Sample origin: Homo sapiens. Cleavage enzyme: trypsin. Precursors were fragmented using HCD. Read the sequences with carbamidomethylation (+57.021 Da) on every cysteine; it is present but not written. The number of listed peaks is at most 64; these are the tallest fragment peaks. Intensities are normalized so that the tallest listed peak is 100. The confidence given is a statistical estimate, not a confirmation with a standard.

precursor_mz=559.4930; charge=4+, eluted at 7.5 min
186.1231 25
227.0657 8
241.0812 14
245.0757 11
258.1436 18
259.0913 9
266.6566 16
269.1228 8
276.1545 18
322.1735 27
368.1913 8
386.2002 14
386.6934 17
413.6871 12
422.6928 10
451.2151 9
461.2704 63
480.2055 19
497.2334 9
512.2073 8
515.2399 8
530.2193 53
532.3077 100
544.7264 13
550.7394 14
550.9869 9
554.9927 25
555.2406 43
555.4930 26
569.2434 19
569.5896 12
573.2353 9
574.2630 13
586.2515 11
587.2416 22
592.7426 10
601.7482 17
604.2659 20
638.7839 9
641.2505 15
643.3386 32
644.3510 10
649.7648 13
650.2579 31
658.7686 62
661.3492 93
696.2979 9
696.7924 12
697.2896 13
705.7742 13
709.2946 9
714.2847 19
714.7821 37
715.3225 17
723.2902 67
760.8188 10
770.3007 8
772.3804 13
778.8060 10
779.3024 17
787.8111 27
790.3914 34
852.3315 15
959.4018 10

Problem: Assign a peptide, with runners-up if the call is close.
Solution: EREDGKEDEGGNEEEAGKEK 90%

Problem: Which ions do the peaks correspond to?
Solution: y(5) at 532.3077 | y(6) at 661.3492 | b(13)²⁺ at 723.2902 | y(4) at 461.2704 | b(12)²⁺ at 658.7686 | b(4) at 530.2193 | precursor-NH3⁴⁺ at 555.2406 | b(13)-NH3²⁺ at 714.7821 | y(7) at 790.3914 | y(6)-H2O at 643.3386 | b(12)-NH3²⁺ at 650.2579 | b(14)²⁺ at 787.8111 | y(6)-H2O²⁺ at 322.1735 | precursor-NH3⁴⁺+i at 555.4930 | precursor-H2O⁴⁺ at 554.9927 | int. GK at 186.1231 | b(5) at 587.2416 | b(13)-H2O²⁺ at 714.2847 | b(8)²⁺ at 480.2055 | y(2) at 276.1545 | y(2)-H2O at 258.1436 | y(7)-H2O²⁺ at 386.6934 | b(11)²⁺ at 601.7482 | b(14)-NH3²⁺ at 779.3024 | y(5)²⁺ at 266.6566 | b(15)²⁺ at 852.3315 | int. EAGK at 386.2002 | int. EE-H2O at 241.0812 | y(11)²⁺ at 574.2630 | b(9)²⁺ at 544.7264 | b(12)-H2O²⁺ at 649.7648 | y(7)-H2O at 772.3804 | b(7)-H2O²⁺ at 413.6871 | int. ED at 245.0757 | b(11)-H2O²⁺ at 592.7426 | y(14)²⁺ at 760.8188 | b(7)²⁺ at 422.6928 | b(8) at 959.4018 | b(14)-H2O²⁺ at 778.8060 | y(8)-H2O²⁺ at 451.2151 | y(13)²⁺ at 696.2979 | y(12)²⁺ at 638.7839 | int. EE at 259.0913 | b(10)²⁺ at 573.2353 | b(4)-H2O at 512.2073 | b(2)-NH3 at 269.1228 | int. ED-H2O at 227.0657

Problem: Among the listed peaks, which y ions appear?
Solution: y2, y4, y5, y6, y7, y11, y12, y13 and y14.

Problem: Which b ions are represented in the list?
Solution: b4, b5, b7, b8, b9, b10, b11, b12, b13, b14 and b15.

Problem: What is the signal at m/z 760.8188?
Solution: The signal at m/z 760.8188 corresponds to y(14)²⁺, namely the last 14 residues (EDEGGNEEEAGKEK), charge 2+.